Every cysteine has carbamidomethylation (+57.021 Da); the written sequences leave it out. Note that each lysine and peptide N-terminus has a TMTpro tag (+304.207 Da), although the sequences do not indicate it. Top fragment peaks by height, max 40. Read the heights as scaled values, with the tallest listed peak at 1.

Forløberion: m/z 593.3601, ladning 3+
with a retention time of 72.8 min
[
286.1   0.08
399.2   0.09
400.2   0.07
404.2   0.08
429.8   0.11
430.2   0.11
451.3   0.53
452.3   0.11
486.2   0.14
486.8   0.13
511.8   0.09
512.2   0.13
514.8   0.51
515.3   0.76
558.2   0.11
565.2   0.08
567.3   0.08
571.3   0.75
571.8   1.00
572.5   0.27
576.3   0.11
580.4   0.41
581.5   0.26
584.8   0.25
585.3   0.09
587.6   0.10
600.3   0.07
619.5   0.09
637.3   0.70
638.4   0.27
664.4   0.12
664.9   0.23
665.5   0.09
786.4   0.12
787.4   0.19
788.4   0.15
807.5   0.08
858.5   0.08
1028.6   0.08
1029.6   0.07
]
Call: NGSPVVLGIGEK [0.99]
Formula: C67[13C]14H138N16[15N]4O23 | Calculated monoisotopic mass: 1777.0595 Da | Error: -0.6 ppm | Intensity explained: 50% | Cleavages seen: 6 of 11 | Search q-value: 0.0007 | From protein: Glutamine--fructose-6-phosphate aminotransferase [isomerizing] (glmS, A0ABY3WT62)
Peaks accounted for: 571.8 b9^2+, 637.3 y3, 451.3 y1, 514.8 b8^2+, 580.4 y2, 638.4 y3 isotope, 486.2 b7^2+, 664.4 b11^2+, 430.2 b6^2+, 452.3 y1 isotope, 587.6 prec-H2O^3+, 619.5 y3-H2O, 404.2 y5^2+, 807.5 y5, 858.5 b6, 1028.6 b8

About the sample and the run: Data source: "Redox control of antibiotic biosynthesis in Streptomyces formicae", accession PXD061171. Sample species: Streptomyces formicae. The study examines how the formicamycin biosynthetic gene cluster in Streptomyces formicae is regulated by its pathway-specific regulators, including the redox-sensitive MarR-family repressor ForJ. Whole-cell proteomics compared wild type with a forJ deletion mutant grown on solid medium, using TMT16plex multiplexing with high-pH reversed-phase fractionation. Biomass from SFM agar (5 days, cellophane) lysed in SDS, chloroform/methanol precipitation, trypsin digestion in SDC, TMT16plex labelling, pooled, high-pH reversed-phase fractionation, LC-MS/MS on Orbitrap Eclipse. Sample details: material: whole-cell biomass; medium: SFM agar; time: 5 days growth. Digested with trypsin. Mass spectrometer Orbitrap Eclipse, fragmentation CID. Fragment masses are of low resolution, good to about 0.5 m/z.